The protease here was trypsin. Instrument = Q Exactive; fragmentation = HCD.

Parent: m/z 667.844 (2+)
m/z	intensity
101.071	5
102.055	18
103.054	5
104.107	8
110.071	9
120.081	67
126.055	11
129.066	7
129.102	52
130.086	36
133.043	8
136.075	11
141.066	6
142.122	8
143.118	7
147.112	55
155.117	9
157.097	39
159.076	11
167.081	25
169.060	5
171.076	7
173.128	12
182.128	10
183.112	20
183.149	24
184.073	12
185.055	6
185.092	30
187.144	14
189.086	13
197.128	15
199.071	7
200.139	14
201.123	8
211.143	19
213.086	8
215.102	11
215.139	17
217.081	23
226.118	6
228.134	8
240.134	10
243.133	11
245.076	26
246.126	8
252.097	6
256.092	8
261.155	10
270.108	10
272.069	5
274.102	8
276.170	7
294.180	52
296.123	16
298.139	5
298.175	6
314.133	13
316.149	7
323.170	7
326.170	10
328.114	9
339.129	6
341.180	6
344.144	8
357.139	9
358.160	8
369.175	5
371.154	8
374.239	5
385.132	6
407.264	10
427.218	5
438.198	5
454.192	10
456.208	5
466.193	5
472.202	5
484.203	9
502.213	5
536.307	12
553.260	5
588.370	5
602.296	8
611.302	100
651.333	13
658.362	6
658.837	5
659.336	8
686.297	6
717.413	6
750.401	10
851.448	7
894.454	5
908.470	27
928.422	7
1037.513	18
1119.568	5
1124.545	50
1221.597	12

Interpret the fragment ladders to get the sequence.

The precursor appears at m/z 667.844 with charge 2+; its neutral mass is 1333.673 Da.

y series, reading in from the C-terminus, initial value water plus a proton (19.018):
y1 147.112: +128.094 = K
y2 294.180: +147.068 = F
y3 407.264: +113.084 = L/I
y4 536.307: +129.043 = E
y5 651.333: +115.026 = D
y6 750.401: +99.068 = V
y7 851.448: +101.047 = T
y8 908.470: +57.022 = G
y9 1037.513: +129.043 = E
y10 1124.545: +87.032 = S
y11 1221.597: +97.052 = P
Subtract the last y ion from the whole peptide (MH+): 113.08 = L/I

b series, read from the N-terminus, starting from a proton (1.007):
b2 211.143: +210.136 = a gap consistent with L/I + P
b3 298.175: +87.032 = S
b4 427.218: +129.043 = E
b? 928.422: +501.204 = an unread stretch
Whole peptide (MH+, less water) minus the last b ion: 388.25 = an unread stretch

The peptide that matches is IPSEGTVDEIFK, with a calculated mass of 1333.677 Da. Caveat: nothing in these steps tells L from I.

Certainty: 99%
Fragment annotation:
  147.112 y1
  294.180 y2
  407.264 y3
  536.307 y4
  651.333 y5
  750.401 y6
  851.448 y7
  908.470 y8
  1037.513 y9
  1124.545 y10
  1221.597 y11
  611.302 y11^2+
  211.143 b2
  298.175 b3
  427.218 b4
  928.422 b9
  129.102 y1-18
  130.086 y1-17
  276.170 y2-18
  602.296 y11-18^2+
  183.149 a2
  658.837 p-18^2+
  659.336 p-17^2+
  141.066 int(GT-18)
  157.097 int(PS-28)
  159.076 int(GT)
  167.081 int(PS-18)
  173.128 int(TV-28)
  183.112 int(TV-18)
  185.092 int(PS)
  189.086 int(SE-28)
  199.071 int(SE-18)
  201.123 int(TV)
  215.102 int(VD)
  215.139 int(EI-28)
  217.081 int(SE)
  243.133 int(EI)
  245.076 int(DE)
  256.092 int(SEG-18)
  274.102 int(SEG)
  296.123 int(PSE-18)
  298.139 int(TVD-18)
  314.133 int(PSE)
  316.149 int(TVD)
  344.144 int(VDE)
  358.160 int(DEI)
  371.154 int(PSEG)
  472.202 int(PSEGT)
  102.055 E immonium
  120.081 F immonium